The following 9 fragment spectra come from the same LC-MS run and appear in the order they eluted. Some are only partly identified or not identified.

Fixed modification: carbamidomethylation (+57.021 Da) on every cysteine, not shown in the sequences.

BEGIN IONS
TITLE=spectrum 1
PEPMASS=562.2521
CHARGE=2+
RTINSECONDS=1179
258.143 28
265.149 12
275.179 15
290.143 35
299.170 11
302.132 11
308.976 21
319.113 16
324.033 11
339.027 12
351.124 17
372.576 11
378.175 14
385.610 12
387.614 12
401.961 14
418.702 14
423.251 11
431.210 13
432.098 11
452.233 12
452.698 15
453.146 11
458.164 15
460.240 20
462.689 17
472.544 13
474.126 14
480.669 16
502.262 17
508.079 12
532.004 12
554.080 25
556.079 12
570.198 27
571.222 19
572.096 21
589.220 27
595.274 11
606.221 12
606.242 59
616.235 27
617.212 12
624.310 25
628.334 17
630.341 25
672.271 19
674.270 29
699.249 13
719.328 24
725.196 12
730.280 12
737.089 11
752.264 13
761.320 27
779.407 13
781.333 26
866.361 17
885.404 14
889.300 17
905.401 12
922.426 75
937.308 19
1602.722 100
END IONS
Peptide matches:
1) SGIM[+15.9949]LNSDDR	strong, 90%
Chemical formula: C43H74N14O19S; Backbone bonds with an ion: 4 of 9; Protein: Alpha-2-macroglobulin-like (LOC113115113, A0A6P6QXH9)
What each peak is:
606.242 → y5
290.143 → y2
258.143 → b3
589.220 → y5-NH3
719.328 → b7
866.361 → y7

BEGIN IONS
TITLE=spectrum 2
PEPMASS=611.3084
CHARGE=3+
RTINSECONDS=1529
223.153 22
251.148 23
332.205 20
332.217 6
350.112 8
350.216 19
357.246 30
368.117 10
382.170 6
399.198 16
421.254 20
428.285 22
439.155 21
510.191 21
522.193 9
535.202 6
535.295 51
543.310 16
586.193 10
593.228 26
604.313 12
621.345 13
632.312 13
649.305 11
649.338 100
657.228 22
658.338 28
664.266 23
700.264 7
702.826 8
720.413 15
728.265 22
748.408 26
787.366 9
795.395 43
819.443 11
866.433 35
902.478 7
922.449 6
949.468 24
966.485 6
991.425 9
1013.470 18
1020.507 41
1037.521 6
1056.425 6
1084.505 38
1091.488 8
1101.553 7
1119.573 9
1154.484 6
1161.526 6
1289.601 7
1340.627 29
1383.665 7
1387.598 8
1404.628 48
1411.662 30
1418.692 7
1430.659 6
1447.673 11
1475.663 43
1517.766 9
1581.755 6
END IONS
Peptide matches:
1) HLVANNVAM[+15.9949]AHDDAPLK	very strong, 99%
Chemical formula: C78H126N24O25S; Backbone bonds with an ion: 13 of 16; Protein: Vitellogenin-like (LOC113039913, A0A6P6J7D4)
What each peak is:
649.338 → b6
535.295 → b5
1404.628 → b13
795.395 → y7
1475.663 → b14
1020.507 → y10-CH4SO
1084.505 → y10
866.433 → y8
357.246 → y3
1411.662 → y13
1340.627 → b13-CH4SO
658.338 → y6
748.408 → b7
949.468 → y9-CH4SO
251.148 → b2
428.285 → y4
223.153 → a2
439.155 → internal-AHDD
332.205 → b3-H2O
421.254 → b4
350.216 → b3
1013.470 → y9
399.198 → internal-VANN
543.310 → y5
720.413 → a7
621.345 → a6
632.312 → b6-NH3
649.305 → y12++
1447.673 → a14
819.443 → b8
368.117 → internal-HDD
1119.573 → y11-CH4SO
1517.766 → y15-CH4SO
702.826 → b13++
1387.598 → b13-NH3
1418.692 → y14-CH4SO
1289.601 → b12
902.478 → b9-CH4SO
1581.755 → y15
1037.521 → b10
966.485 → b9

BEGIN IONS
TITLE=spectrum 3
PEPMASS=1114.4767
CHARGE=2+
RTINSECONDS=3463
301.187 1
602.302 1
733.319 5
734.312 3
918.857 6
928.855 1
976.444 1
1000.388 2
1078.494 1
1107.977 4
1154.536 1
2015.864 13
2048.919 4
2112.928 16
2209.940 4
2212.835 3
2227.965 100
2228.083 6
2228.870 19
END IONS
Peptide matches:
1) DPHMM[+15.9949]WPYPYSQSQYPGK	weak, 45%
2) DPHM[+15.9949]MWPYPYSQSQYPGK	very weak, 15%
3) something unlisted	weak, 40%
What each peak is (best match):
2227.965 → prec
2112.928 → y17
2015.864 → y16
1154.536 → y10
301.187 → y3

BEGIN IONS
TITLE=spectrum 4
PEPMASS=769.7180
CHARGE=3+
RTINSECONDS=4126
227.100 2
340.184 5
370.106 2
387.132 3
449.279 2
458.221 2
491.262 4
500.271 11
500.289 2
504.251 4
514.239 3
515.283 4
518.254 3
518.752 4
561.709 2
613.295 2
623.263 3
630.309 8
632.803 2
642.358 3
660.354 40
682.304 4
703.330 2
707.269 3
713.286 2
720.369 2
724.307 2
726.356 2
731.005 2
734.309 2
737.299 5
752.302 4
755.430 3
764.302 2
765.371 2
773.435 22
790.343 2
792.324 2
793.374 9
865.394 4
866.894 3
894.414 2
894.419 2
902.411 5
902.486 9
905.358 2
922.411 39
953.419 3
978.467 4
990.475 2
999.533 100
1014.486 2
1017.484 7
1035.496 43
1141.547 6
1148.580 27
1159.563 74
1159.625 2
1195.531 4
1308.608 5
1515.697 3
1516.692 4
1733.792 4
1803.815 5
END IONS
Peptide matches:
1) GLKSEDYELICPELPDTTVK	very strong, 99%
Chemical formula: C101H163N23O36S; Backbone bonds with an ion: 10 of 19
What each peak is:
999.533 → y9
1159.563 → y10
1035.496 → b9
660.354 → y6
922.411 → b8
1148.580 → b10
773.435 → y7
500.271 → y9++
793.374 → b7
902.486 → y8
630.309 → b6
1017.484 → b9-H2O
1141.547 → y10-H2O
1308.608 → b11
340.184 → internal-PEL
491.262 → y9-H2O++
515.283 → b5
1516.692 → b13-H2O
755.430 → y7-H2O
387.132 → internal-CPE
518.254 → b9++
703.330 → b12++
227.100 → internal-PE
894.419 → a8
765.371 → a7

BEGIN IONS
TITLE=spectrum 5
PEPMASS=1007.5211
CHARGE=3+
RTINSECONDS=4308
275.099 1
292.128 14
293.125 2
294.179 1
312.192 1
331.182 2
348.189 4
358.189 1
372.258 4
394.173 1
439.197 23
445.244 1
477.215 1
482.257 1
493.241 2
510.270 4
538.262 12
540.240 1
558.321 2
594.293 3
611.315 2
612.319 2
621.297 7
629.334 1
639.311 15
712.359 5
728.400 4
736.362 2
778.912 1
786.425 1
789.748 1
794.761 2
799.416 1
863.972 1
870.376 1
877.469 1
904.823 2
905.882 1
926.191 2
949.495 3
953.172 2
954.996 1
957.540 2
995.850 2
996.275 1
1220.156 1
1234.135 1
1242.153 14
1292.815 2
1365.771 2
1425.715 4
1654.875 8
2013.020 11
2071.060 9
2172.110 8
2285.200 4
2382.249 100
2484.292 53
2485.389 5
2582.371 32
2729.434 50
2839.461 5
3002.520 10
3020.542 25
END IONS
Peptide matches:
1) YQFVTPLTSMVVTKPQEGEVEVADKPK	very strong, 99%
Chemical formula: C136H218N32O43S; Backbone bonds with an ion: 14 of 26
What each peak is:
2382.249 → y22
2729.434 → y25
2582.371 → y24
3020.542 → prec
439.197 → b3
639.311 → b5
292.128 → b2
1242.153 → y23++
538.262 → b4
2071.060 → y19
2172.110 → y20
1654.875 → y15
621.297 → b5-H2O
2839.461 → y26-H2O
510.270 → a4
2285.200 → y21
348.189 → internal-FVT
372.258 → y3
1425.715 → y13
558.321 → y5
953.172 → y26+++
736.362 → b6
611.315 → a5
275.099 → b2-NH3
786.425 → y7
877.469 → y16++
445.244 → internal-FVTP
629.334 → internal-PLTSMV
294.179 → internal-TPL-H2O
312.192 → internal-TPL

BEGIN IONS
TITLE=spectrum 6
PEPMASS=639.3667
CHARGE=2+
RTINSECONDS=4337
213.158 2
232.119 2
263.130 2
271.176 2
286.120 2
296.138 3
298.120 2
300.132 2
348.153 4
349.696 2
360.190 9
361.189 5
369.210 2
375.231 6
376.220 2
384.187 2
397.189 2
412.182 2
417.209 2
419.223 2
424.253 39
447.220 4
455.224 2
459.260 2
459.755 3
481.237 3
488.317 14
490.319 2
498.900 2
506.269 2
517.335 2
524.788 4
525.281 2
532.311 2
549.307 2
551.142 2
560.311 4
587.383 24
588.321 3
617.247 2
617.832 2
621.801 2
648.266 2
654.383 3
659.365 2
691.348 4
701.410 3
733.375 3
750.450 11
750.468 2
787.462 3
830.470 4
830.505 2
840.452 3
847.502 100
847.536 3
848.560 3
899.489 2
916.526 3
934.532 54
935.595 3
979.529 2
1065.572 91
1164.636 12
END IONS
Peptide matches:
1) IVMSPYVLSIR	very strong, 99%
Chemical formula: C59H100N14O15S; Backbone bonds with an ion: 8 of 10
What each peak is:
847.502 → y7
1065.572 → y9
934.532 → y8
424.253 → y7++
587.383 → y5
488.317 → y4
1164.636 → y10
750.450 → y6
360.190 → internal-PYV
375.231 → y3
348.153 → internal-SPY
830.470 → y7-NH3
447.220 → internal-SPYV
691.348 → b6
916.526 → y8-H2O
213.158 → b2
459.260 → y8-NH3++
271.176 → y2-NH3
376.220 → internal-YVL

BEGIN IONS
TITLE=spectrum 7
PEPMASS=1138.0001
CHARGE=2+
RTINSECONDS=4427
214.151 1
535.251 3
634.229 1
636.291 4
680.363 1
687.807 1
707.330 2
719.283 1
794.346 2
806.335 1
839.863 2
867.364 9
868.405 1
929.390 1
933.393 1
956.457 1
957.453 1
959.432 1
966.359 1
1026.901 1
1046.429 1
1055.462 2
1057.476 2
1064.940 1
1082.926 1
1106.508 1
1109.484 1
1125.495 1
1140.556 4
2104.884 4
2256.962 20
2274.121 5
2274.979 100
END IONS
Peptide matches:
1) GLTFNM[+15.9949]NQWNSVCATWDSK	strong, 90%
Chemical formula: C98H143N27O32S2; Backbone bonds with an ion: 7 of 18
What each peak is:
2274.979 → prec
867.364 → y7
2104.884 → y17
636.291 → y5
535.251 → y4
707.330 → y6
794.346 → b7
1109.484 → y18++

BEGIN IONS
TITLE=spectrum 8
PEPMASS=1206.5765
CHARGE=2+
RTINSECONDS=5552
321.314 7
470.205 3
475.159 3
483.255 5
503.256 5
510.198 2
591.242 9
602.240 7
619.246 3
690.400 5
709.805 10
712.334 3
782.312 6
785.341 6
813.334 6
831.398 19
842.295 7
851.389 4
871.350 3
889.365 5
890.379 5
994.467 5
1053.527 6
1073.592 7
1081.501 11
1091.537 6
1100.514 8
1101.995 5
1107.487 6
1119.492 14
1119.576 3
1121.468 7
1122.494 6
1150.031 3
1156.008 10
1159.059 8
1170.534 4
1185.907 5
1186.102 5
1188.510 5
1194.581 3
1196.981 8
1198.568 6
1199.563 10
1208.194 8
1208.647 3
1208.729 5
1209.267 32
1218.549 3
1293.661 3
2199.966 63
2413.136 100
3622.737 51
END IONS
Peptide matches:
1) LVPFDQMYSLVMVEDNQNNR	strong, 90%
Chemical formula: C104H162N28O34S2; Backbone bonds with an ion: 8 of 19; Protein: Alpha-2-macroglobulin-like (LOC113057408, A0A6P6LA25)
What each peak is:
2199.966 → y18
831.398 → b7
1119.492 → y9
1081.501 → b9
1100.514 → y18++
782.312 → internal-PFDQMY
889.365 → y7
994.467 → b8
1218.549 → y10
871.350 → y7-H2O
1150.031 → y19++
1194.581 → b10
1293.661 → b11
510.198 → internal-QMYS

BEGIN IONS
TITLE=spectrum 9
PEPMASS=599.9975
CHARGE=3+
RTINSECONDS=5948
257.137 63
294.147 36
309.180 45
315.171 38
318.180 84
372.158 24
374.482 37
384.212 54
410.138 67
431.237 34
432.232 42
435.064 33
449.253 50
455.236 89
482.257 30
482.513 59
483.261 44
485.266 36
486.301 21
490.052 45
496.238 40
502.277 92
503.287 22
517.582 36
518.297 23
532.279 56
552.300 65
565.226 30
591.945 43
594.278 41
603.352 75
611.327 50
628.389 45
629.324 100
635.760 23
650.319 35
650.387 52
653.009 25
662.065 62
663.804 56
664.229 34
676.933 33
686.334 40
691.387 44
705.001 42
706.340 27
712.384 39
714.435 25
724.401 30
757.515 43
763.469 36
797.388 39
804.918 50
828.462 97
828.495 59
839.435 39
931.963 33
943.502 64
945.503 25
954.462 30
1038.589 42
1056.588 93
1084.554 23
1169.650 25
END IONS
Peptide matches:
1) DPVGLFLLDNIVAHFK	very strong, 99%
Chemical formula: C86H132N20O22; Backbone bonds with an ion: 8 of 15; Protein: Plasma retinol-binding protein II (LOC113056373, A0A6P6L332)
What each peak is:
629.324 → b6
828.462 → y7
1056.588 → y9
502.277 → y4
455.236 → internal-VAHF
318.180 → internal-GLF
943.502 → y8
611.327 → b6-H2O
1038.589 → y9-H2O
294.147 → b3-H2O
431.237 → y3
482.257 → b5
724.401 → b7-H2O
714.435 → y6
1169.650 → y10
1084.554 → b10

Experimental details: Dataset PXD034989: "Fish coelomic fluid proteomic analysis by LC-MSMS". enzyme=trypsin. Spectrometer: timsTOF Pro.